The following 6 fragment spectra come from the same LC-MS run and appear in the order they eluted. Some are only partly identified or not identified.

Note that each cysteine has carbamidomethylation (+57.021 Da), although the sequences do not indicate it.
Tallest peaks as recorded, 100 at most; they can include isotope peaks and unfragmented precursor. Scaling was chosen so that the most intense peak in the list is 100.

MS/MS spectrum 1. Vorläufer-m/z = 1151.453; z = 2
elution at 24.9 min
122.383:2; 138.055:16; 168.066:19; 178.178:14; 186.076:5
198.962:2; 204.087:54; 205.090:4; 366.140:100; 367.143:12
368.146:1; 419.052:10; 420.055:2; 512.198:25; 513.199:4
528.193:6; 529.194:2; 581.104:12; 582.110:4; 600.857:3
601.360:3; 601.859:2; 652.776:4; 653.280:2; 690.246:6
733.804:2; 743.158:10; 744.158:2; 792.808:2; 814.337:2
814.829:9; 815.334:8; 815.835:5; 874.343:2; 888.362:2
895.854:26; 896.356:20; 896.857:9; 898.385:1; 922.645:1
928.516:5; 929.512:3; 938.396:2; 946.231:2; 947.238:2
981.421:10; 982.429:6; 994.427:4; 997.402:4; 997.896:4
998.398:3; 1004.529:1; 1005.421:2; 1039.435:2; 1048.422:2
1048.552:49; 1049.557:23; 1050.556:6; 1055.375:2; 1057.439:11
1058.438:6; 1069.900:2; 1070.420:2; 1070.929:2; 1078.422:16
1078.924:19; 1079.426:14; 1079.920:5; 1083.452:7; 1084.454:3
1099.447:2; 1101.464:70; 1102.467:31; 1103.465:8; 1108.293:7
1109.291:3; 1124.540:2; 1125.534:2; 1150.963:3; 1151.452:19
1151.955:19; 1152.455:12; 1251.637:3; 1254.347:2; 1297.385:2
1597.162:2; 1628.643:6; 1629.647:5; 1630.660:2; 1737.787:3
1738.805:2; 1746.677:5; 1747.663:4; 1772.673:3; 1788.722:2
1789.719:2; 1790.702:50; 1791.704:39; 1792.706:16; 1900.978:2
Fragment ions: no assignments
Best hit: no peptide assigned

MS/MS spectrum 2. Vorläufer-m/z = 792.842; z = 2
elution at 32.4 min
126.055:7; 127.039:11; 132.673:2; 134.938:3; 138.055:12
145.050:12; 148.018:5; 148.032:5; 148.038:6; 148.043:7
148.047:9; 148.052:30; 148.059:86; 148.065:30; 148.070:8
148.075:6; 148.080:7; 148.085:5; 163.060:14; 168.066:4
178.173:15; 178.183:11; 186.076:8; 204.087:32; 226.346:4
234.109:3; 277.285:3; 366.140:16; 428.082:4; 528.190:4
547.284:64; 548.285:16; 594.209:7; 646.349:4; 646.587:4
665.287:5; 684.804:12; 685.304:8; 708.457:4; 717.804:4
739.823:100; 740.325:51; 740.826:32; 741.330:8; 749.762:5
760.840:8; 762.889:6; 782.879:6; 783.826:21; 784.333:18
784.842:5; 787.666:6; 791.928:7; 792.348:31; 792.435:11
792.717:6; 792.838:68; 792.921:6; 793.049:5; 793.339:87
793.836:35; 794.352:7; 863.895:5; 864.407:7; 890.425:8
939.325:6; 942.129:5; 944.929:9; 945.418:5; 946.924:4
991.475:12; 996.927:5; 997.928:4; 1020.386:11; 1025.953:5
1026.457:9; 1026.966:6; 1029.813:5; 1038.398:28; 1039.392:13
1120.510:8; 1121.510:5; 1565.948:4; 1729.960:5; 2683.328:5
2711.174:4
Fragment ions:
p++ iso1 793.34
p++ 792.84
y5 547.28
p++ iso2 793.84
b9 1038.40
p-H2O++ 783.83
p-H2O++ iso1 784.33
y5 iso1 548.29
y9 991.48
y12++ 684.80
b9-H2O 1020.39
y10 1120.51
y8 890.43
p-CH4SO++ 760.84
y12++ iso1 685.30
b5 594.21
b8 939.33
y10 iso1 1121.51
y6 646.35
Best hit: SETM[+15.9949]ETEDVPTSSR - 90%
Share of listed intensity explained: 35%; Bond coverage: 6 of 13; From protein: Transferrin receptor protein 1 (Tfrc, Q62351)

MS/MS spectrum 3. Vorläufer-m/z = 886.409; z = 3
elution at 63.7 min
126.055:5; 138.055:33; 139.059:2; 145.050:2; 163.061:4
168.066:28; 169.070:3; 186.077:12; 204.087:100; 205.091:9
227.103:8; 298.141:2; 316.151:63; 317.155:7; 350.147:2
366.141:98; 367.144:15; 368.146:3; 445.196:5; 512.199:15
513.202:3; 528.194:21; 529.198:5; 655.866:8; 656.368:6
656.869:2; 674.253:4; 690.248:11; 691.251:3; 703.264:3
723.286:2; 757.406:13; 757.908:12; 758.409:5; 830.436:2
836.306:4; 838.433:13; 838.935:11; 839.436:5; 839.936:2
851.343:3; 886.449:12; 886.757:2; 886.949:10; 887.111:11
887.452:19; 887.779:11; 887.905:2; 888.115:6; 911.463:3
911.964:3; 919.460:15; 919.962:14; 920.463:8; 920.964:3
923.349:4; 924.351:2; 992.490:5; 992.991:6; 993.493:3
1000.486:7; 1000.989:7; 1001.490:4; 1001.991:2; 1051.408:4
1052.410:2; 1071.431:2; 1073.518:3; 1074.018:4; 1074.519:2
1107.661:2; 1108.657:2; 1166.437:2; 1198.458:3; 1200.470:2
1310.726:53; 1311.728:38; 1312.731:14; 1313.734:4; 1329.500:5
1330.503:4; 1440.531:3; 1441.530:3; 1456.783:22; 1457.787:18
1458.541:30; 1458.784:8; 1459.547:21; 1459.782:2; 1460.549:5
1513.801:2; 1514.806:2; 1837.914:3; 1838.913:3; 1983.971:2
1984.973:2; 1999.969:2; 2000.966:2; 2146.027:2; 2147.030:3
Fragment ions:
y21++ iso1 992.99
y21++ 992.49
y21++ iso2 993.49
y21 iso1 1984.97
y21 1983.97
Best hit: [+42.0106]-AESAESGGPSGAQDSAADGGPAEPKIMK - 55%

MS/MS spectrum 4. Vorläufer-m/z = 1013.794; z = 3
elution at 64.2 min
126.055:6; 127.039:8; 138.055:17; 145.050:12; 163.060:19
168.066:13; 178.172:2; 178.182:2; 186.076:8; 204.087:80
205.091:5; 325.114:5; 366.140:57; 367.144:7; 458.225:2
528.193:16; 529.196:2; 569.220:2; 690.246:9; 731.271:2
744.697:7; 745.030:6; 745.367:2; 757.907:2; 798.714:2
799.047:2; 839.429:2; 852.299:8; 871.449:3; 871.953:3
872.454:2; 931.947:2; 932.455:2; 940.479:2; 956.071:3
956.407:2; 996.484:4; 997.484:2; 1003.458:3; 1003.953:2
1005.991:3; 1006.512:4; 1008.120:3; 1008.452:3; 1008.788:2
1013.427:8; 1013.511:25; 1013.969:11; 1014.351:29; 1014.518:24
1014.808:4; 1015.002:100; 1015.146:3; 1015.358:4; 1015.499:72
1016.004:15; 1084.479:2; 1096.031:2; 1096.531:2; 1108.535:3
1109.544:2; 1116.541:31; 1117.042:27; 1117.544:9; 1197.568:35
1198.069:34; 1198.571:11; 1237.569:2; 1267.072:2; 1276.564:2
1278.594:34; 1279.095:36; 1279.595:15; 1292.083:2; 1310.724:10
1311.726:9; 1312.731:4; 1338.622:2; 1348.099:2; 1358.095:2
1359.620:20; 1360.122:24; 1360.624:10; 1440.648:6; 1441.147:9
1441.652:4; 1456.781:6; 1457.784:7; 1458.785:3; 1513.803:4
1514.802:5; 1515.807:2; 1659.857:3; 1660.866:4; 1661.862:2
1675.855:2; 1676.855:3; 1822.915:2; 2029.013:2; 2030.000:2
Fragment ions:
y10 1108.54
p-NH3+++ 1008.12
p-NH3+++ iso1 1008.45
b4 458.23
b9 940.48
p-NH3+++ iso2 1008.79
y12 1338.62
y11 1237.57
b8 839.43
y10 iso1 1109.54
Best hit: LQDTPGNLTADCTEGQTEGSCLTTDLNK - 90%
Share of listed intensity explained: 2%; Bond coverage: 6 of 27; From protein: Islet cell autoantigen 1-like protein (Ica1l, Q3TY65)

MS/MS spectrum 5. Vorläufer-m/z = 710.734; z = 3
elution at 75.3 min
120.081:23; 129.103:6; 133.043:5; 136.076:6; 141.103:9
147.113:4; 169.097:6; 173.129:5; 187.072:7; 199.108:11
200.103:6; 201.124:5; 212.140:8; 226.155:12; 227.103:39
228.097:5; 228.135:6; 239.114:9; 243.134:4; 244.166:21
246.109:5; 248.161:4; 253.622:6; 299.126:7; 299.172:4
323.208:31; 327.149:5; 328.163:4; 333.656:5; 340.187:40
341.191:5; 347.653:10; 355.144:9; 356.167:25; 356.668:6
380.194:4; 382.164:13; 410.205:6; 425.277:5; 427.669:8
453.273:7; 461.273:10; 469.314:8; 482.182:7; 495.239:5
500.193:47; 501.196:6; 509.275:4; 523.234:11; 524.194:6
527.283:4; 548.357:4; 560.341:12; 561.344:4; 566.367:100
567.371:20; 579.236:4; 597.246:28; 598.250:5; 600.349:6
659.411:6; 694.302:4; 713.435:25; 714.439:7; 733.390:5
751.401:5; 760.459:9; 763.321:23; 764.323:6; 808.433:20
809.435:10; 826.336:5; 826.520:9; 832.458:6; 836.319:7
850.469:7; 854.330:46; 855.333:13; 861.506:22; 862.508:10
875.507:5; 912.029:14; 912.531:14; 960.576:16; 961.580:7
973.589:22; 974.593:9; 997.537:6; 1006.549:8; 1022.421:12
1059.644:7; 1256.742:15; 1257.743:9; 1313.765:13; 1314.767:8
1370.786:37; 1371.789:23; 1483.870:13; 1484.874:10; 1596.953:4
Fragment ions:
y9 861.51
y10 960.58
y6 560.34
y5 461.27
y9 iso1 862.51
y8 760.46
y11 1059.64
y10 iso1 961.58
y7 659.41
y1-H2O 129.10
b3 246.11
b3-H2O 228.10
b6-H2O 527.28
y2 248.16
y1 147.11
y6 iso1 561.34
Best hit: SGTVTVAQQAQVVTTVVGGVTK - 90%
Share of listed intensity explained: 11%; Bond coverage: 10 of 21

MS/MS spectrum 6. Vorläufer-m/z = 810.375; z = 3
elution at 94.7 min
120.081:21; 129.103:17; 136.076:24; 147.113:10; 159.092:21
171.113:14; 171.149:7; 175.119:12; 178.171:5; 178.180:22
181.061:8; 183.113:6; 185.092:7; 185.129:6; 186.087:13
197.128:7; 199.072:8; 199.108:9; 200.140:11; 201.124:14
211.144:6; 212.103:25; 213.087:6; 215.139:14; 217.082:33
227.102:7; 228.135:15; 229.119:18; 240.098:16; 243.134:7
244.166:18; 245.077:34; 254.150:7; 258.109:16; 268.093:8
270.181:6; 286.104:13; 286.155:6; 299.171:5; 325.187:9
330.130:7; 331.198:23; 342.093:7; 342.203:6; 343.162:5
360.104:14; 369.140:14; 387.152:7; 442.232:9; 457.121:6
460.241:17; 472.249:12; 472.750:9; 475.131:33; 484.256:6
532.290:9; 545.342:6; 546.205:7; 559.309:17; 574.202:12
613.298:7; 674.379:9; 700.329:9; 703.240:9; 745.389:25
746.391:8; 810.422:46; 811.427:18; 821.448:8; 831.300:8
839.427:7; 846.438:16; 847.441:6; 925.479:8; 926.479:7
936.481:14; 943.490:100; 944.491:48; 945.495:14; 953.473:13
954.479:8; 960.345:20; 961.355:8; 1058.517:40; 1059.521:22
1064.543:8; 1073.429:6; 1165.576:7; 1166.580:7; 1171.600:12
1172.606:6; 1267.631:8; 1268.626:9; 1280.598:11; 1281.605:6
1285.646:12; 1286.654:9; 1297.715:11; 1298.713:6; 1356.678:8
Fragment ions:
y8 943.49
y8 iso1 944.49
y9 1058.52
b2 245.08
a2 217.08
b4 475.13
y6 745.39
y3 331.20
y9 iso1 1059.52
imm(W) 159.09
b8 960.35
y2 244.17
int VE 229.12
y1-H2O 129.10
y4 460.24
y5 559.31
y7 846.44
int EQ 258.11
int EQ-H2O 240.10
int NL 228.14
int EL-CO 215.14
int PT-CO 171.11
b3 360.10
int EQE-H2O 369.14
y8 iso2 945.50
int VE-CO 201.12
int AN 186.09
y8++ 472.25
y11 1285.65
y10 1171.60
b5 574.20
int NL-CO 200.14
y1 147.11
b6 703.24
int PT 199.11
y11-NH3 1268.63
int PTWVES 700.33
y11 iso1 1286.65
y8++ iso1 472.75
y4-H2O 442.23
y6 iso1 746.39
y8-H2O 925.48
b8 iso1 961.36
y11-H2O 1267.63
y12 1356.68
b7 831.30
a5 546.21
int PTWVE 613.30
y8-H2O iso1 926.48
int DDV 330.13
int EL 243.13
b3-H2O 342.09
int SP 185.09
int EQE 387.15
int LA 185.13
y7 iso1 847.44
b9 1073.43
b4-H2O 457.12
int PTWV 484.26
int DP 213.09
int WV 286.16
y10 iso1 1172.61
int NLD 343.16
int LAN 299.17
Best hit: DEDDVEQELANLDPTWVESPK - 99%
Share of listed intensity explained: 70%; Bond coverage: 19 of 20; From protein: SRSF protein kinase 2 (Srpk2, O54781)

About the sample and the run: Sample details: organism: Mus musculus; material: brain; treatment: hexosaminidase. The digest was prepared with trypsin. Spectra from Orbitrap Fusion Lumos, fragmentation method HCD.